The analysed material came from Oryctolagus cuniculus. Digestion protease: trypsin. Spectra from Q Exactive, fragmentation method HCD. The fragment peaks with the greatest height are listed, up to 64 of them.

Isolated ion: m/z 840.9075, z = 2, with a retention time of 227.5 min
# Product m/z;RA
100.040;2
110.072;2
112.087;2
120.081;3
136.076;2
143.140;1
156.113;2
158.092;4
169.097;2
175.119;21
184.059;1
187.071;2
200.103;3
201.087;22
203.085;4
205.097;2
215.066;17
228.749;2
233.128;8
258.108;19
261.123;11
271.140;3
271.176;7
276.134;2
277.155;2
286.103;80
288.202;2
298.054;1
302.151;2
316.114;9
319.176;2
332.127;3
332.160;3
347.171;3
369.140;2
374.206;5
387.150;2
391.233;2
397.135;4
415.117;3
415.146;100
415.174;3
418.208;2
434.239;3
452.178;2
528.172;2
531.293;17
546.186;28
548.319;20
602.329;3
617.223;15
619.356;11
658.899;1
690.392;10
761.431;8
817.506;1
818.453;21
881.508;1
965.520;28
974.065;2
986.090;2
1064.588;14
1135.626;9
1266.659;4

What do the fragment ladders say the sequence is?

Taking the precursor at m/z 840.9075 with its charge of 2+, we get a neutral mass of 1679.800 Da.

y ions: C-terminus first, starting mass water plus a proton (19.018):
y1 175.119: +156.101 = R
y2 288.202: +113.083 = L/I
y4 548.319: +260.117 = a mass that would fit L/I + M(+15.99), or P + Y
y5 619.356: +71.037 = A
y6 690.392: +71.036 = A
y7 761.431: +71.039 = A
y8 818.453: +57.022 = G
y9 965.520: +147.067 = F
y10 1064.588: +99.068 = V
y11 1135.626: +71.038 = A
y12 1266.659: +131.033 = M
The last y ion falls 414.15 short of MH+, which corresponds to residues left unassigned

We read the b series from the N-terminus, starting from a proton (1.007):
b1 100.040: +99.033 = G with the terminal +42.01
b2 215.066: +115.026 = D
b3 286.103: +71.037 = A
b4 415.146: +129.043 = E
b5 546.186: +131.040 = M
b6 617.223: +71.037 = A

Together the steps give [+42.0106]-GDAEMAVFGAAA{260.117}LR, with each open stretch written as its mass. Leu and Ile weigh the same, so both are written L.

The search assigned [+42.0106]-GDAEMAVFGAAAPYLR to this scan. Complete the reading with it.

260.117 Da is PY, whose residues add up to 260.116.
Its calculated mass is 1679.798 Da, and the precursor gives 1679.800.

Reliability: 99%
Fragment assignments: 175.119 = y1+, 288.202 = y2+, 548.319 = y4+, 619.356 = y5+, 690.392 = y6+, 761.431 = y7+, 818.453 = y8+, 965.520 = y9+, 1064.588 = y10+, 1135.626 = y11+, 1266.659 = y12+, 100.040 = b1+, 215.066 = b2+, 286.103 = b3+, 415.146 = b4+, 546.186 = b5+, 617.223 = b6+, 158.092 = y1-NH3+, 271.176 = y2-NH3+, 434.239 = y3-NH3+, 531.293 = y4-NH3+, 602.329 = y5-NH3+, 397.135 = b4-H2O+, 528.172 = b5-H2O+, 187.071 = a2+, 258.108 = a3+, 387.150 = a4+, 169.097 = internal AP, 200.103 = internal GAA, 201.087 = internal AE, 203.085 = internal MA, 205.097 = internal FG, 233.128 = internal PY-CO, 261.123 = internal PY, 271.140 = internal GAAA, 276.134 = internal FGA, 277.155 = internal YL, 302.151 = internal MAV, 316.114 = internal DAE, 332.127 = internal AEM, 332.160 = internal APY, 347.171 = internal FGAA, 374.206 = internal PYL, 112.087 = Imm-R-NH3, 120.081 = Imm-F, 136.076 = Imm-Y